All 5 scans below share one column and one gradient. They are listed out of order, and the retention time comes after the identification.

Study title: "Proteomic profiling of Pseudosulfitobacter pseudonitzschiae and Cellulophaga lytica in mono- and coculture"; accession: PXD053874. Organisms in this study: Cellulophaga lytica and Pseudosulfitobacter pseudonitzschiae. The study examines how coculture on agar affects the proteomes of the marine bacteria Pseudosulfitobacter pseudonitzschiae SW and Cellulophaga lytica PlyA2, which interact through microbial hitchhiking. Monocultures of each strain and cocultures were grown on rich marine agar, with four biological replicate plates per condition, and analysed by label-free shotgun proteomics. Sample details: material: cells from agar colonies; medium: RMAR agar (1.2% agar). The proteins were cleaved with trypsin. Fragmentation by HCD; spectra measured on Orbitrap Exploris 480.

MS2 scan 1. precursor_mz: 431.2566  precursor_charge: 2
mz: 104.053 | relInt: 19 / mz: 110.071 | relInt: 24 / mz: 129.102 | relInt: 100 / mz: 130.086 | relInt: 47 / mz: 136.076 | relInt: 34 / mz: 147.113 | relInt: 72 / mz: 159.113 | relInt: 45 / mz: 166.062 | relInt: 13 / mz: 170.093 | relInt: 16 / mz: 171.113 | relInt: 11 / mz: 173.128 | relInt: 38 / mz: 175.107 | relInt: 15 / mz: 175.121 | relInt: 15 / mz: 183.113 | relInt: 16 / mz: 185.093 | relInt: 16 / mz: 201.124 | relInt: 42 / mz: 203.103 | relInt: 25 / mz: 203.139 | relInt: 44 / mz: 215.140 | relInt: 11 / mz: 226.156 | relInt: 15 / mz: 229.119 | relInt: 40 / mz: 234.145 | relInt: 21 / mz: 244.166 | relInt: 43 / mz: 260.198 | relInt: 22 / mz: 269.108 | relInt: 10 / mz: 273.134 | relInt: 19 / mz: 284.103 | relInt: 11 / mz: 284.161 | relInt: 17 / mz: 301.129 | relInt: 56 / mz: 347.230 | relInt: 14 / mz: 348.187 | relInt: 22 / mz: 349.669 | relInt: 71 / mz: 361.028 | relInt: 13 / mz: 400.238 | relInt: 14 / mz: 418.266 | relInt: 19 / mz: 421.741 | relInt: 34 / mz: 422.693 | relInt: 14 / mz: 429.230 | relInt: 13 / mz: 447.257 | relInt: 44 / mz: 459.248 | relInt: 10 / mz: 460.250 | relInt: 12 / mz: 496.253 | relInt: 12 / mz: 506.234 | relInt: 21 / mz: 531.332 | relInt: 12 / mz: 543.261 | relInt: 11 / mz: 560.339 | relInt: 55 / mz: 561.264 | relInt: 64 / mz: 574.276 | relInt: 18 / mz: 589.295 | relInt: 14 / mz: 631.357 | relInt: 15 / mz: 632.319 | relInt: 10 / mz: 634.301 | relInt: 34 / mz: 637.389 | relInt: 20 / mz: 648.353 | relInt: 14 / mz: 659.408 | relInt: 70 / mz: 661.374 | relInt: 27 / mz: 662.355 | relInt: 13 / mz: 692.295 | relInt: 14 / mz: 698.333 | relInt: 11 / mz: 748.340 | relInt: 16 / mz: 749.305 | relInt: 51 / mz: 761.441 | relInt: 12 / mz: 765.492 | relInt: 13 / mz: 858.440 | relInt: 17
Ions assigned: 147.113 is y1, 234.145 is y2, 348.187 is y4, 447.257 is y5, 560.339 is y6, 659.408 is y7, 203.103 is b2, 129.102 is y1-H2O, 130.086 is y1-NH3, 185.093 is b2-H2O, 284.161 is b3-H2O, 175.107 is a2
Peptide: TTVIVGGSK - 99%
tR = 11.7 min

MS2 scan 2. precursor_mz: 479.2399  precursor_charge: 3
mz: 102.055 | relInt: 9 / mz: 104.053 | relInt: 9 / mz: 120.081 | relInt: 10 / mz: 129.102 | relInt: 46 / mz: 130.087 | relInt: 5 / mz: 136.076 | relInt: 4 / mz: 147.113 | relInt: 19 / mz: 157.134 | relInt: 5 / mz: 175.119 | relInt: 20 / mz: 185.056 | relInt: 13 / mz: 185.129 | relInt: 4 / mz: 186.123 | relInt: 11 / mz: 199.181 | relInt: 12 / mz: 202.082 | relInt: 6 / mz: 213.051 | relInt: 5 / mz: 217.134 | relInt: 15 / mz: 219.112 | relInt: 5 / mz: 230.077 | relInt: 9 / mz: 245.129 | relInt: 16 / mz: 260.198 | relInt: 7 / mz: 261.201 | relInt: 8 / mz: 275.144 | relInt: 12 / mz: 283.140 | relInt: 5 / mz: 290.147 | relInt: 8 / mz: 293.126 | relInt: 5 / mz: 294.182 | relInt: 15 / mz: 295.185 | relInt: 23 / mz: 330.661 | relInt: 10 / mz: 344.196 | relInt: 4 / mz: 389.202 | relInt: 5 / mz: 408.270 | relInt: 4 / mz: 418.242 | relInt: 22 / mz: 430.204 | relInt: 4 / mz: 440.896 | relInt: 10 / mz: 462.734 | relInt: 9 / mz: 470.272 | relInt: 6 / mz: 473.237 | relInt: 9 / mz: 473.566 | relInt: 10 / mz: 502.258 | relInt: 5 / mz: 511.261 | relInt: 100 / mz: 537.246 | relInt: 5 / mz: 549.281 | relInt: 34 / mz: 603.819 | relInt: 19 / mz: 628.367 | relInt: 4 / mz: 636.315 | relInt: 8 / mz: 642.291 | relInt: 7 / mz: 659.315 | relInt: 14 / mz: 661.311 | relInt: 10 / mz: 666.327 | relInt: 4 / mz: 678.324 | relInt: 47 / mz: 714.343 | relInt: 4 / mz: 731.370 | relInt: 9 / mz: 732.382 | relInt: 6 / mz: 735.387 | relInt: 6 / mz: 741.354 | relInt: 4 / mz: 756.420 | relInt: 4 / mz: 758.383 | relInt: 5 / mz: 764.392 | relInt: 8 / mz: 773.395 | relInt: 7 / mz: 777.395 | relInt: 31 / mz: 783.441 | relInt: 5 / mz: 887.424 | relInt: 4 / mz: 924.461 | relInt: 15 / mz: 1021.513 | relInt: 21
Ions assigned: 175.119 is y1, 290.147 is y2, 418.242 is y3, 549.281 is y4, 275.144 is y4^2+, 678.324 is y5, 777.395 is y6, 389.202 is y6^2+, 924.461 is y7, 462.734 is y7^2+, 1021.513 is y8, 511.261 is y8^2+, 603.819 is y10^2+, 440.896 is y11^3+, 230.077 is b2, 659.315 is b6, 758.383 is b7, 887.424 is b8, 330.661 is y5-H2O^2+, 502.258 is y8-H2O^2+, 213.051 is b2-NH3, 642.291 is b6-NH3, 741.354 is b7-NH3, 202.082 is a2, 473.237 is precursor-H2O^3+, 473.566 is precursor-NH3^3+, 186.123 is internal GK, 217.134 is internal PF-CO, 245.129 is internal PF, 344.196 is internal PFV, 102.055 is immonium E, 104.053 is immonium M, 120.081 is immonium F
Peptide: DNGKPFVEMKDR - 99%
tR = 14.6 min

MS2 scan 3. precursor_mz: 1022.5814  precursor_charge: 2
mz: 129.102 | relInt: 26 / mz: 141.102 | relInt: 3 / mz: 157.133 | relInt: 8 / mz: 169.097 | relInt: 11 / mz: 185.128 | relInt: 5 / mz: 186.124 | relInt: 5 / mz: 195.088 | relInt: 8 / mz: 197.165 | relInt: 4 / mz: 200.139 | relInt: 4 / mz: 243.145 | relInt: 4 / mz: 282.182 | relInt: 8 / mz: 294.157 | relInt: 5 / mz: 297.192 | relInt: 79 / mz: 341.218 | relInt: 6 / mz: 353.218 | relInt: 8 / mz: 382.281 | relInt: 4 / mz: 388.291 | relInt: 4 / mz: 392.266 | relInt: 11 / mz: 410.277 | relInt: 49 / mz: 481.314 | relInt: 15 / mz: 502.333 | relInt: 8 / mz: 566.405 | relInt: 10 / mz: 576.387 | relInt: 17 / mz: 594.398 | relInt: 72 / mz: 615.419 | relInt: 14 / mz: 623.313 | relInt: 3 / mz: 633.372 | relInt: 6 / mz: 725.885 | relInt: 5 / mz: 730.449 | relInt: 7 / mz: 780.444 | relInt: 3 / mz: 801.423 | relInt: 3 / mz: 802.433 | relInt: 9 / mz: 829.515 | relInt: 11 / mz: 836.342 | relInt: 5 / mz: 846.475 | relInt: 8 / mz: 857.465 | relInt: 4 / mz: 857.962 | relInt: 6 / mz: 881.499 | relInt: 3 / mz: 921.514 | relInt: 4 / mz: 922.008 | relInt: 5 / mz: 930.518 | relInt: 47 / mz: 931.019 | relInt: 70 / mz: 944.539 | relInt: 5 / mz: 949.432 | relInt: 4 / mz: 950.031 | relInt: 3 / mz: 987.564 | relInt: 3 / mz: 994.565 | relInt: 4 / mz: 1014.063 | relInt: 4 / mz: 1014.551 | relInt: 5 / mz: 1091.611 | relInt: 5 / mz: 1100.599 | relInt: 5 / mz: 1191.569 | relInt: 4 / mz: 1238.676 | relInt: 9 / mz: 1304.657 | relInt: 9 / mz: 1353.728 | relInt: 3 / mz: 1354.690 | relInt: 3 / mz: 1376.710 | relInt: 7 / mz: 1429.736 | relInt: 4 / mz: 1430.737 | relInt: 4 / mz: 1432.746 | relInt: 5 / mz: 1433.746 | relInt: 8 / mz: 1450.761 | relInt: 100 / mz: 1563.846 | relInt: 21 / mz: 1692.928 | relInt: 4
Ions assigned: 388.291 is y3, 502.333 is y4, 615.419 is y5, 730.449 is y6, 829.515 is y7, 944.539 is y8, 1091.611 is y9, 1238.676 is y10, 1450.761 is y12, 725.885 is y12^2+, 1563.846 is y13, 846.475 is y14^2+, 930.518 is y16^2+, 185.128 is b2, 282.182 is b3, 353.218 is b4, 481.314 is b5, 594.398 is b6, 1429.736 is b13, 129.102 is y1-H2O, 1432.746 is y12-H2O, 1433.746 is y12-NH3, 921.514 is y16-H2O^2+, 922.008 is y16-NH3^2+, 576.387 is b6-H2O, 157.133 is a2, 566.405 is a6, 1014.063 is precursor-NH3^2+, 141.102 is internal PA-CO, 169.097 is internal PA, 200.139 is internal AK, 243.145 is internal NK, 297.192 is internal PAK, 410.277 is internal LPAK, 931.019 is y16^2+ 13C, 1430.737 is b13 13C
Peptide: ALPAKLPDFFDVDINKLK - 99%
tR = 40.2 min

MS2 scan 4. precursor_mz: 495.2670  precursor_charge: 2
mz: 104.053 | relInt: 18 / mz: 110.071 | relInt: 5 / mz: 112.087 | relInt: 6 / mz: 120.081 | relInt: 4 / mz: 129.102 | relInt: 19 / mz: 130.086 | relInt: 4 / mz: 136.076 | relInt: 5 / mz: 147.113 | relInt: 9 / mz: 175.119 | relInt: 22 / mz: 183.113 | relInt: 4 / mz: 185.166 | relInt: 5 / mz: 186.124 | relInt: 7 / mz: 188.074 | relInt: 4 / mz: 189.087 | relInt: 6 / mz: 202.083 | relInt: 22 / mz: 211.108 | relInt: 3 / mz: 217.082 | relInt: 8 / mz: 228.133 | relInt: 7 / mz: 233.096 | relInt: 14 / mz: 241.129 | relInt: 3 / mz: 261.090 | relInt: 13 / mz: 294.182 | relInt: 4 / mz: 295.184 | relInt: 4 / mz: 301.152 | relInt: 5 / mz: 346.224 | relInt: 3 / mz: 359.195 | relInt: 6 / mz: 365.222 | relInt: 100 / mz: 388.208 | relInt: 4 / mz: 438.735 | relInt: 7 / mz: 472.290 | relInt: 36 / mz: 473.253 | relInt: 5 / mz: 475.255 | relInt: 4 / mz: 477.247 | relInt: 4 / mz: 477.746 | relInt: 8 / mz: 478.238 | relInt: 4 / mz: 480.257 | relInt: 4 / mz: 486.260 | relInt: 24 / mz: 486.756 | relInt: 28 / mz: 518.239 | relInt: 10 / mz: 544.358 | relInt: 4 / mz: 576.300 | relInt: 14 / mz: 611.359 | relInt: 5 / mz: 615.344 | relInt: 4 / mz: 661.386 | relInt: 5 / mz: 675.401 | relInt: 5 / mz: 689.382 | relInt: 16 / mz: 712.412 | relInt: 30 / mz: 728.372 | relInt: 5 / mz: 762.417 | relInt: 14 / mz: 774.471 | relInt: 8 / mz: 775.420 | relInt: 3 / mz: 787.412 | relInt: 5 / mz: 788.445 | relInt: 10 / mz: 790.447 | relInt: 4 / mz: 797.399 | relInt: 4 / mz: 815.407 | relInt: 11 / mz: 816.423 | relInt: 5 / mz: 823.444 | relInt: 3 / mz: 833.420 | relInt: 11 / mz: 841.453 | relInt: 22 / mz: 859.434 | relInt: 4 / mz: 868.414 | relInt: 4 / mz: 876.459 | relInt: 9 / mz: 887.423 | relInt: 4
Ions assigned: 147.113 is y1, 475.255 is y4, 576.300 is y5, 689.382 is y6, 788.445 is y7, 202.083 is b2, 301.152 is b3, 129.102 is y1-H2O, 130.086 is y1-NH3, 486.260 is precursor-H2O^2+, 486.756 is precursor-NH3^2+
Peptide: SNVLTQEAK - 98%
tR = 13.0 min

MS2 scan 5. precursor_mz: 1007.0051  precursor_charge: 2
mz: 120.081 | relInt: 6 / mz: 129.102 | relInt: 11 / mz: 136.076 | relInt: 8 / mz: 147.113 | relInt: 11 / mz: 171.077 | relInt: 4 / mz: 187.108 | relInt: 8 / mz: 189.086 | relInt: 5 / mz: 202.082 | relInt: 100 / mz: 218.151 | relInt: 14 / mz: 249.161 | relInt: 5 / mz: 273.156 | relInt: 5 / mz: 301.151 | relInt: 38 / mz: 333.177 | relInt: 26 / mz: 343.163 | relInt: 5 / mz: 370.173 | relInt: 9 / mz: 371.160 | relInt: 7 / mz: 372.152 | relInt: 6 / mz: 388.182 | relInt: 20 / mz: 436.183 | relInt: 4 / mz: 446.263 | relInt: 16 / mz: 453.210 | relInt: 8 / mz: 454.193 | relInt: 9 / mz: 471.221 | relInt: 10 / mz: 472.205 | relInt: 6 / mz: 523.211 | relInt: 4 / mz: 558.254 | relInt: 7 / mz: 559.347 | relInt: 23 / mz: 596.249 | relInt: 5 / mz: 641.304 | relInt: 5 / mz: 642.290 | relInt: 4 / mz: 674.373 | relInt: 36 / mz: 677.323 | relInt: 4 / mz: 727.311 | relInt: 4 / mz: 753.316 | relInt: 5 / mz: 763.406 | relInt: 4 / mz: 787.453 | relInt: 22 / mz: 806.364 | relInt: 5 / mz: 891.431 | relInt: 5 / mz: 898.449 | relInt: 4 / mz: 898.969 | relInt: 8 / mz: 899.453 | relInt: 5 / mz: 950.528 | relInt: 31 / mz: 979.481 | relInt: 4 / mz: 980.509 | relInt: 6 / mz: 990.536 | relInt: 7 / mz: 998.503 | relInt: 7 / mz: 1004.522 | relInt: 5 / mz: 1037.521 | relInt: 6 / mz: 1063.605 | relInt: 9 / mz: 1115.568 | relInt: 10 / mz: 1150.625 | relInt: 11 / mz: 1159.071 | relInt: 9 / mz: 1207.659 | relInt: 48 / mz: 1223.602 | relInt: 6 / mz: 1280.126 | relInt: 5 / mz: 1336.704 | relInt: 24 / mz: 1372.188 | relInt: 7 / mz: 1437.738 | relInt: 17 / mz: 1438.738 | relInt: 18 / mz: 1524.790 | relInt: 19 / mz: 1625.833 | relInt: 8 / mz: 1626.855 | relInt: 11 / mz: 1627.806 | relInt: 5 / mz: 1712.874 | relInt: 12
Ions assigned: 147.113 is y1, 218.151 is y2, 333.177 is y3, 446.263 is y4, 559.347 is y5, 674.373 is y6, 787.453 is y7, 950.528 is y8, 1063.605 is y9, 1150.625 is y10, 1207.659 is y11, 1336.704 is y12, 1437.738 is y13, 1524.790 is y14, 1625.833 is y15, 1712.874 is y16, 202.082 is b2, 301.151 is b3, 388.182 is b4, 677.323 is b7, 806.364 is b8, 129.102 is y1-H2O, 370.173 is b4-H2O, 371.160 is b4-NH3, 471.221 is b5-H2O, 472.205 is b5-NH3, 558.254 is b6-H2O, 273.156 is a3, 998.503 is precursor-NH3^2+, 171.077 is internal ST-H2O, 187.108 is internal VS, 189.086 is internal ST, 136.076 is immonium Y, 1438.738 is y13 13C
Peptide: SNVSTSTEGSLYIDLIDAK - 99%
tR = 39.5 min